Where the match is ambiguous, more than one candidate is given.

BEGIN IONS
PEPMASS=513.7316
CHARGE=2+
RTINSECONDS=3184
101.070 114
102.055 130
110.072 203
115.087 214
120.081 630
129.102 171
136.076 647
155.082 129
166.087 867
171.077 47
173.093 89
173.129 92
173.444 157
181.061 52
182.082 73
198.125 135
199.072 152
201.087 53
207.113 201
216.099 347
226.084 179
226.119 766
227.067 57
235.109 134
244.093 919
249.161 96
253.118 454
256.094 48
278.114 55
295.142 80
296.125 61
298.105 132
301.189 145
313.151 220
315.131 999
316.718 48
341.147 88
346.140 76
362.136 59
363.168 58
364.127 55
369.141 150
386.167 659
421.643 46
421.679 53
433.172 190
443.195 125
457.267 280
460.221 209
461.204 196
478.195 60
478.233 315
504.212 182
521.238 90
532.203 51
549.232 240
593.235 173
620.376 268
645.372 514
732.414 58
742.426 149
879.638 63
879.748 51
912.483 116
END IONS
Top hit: NEAAYPQSF
Chance of being right: 99%
Competing matches: none close
Modifications: none | Calculated mass: 1025.4454 Da | Error: +3.1 ppm | Explained intensity: 66% | Observed mass: 1025.449 Da
Fragment annotation:
y1	166.087
y2	253.118
y4	478.233
b2	244.093
b3	315.131
b4	386.167
b5	549.232
y2-H2O	235.109
y3-H2O	363.168
y4-H2O	460.221
y4-NH3	461.204
b2-H2O	226.084
b2-NH3	227.067
b3-NH3	298.105
b4-NH3	369.141
b5-NH3	532.203
a2	216.099
a5	521.238
internal EA-CO	173.093
internal PQ-CO	198.125
internal EA	201.087
internal PQ	226.119
internal PQS-H2O	295.142
internal PQS	313.151
immonium Q	101.070
immonium E	102.055
immonium F	120.081
immonium Y	136.076

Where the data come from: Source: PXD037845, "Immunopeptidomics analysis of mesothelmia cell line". The sample was obtained from Homo sapiens. Take into account that no protease digestion was applied to these peptides. Instrument: Orbitrap Fusion.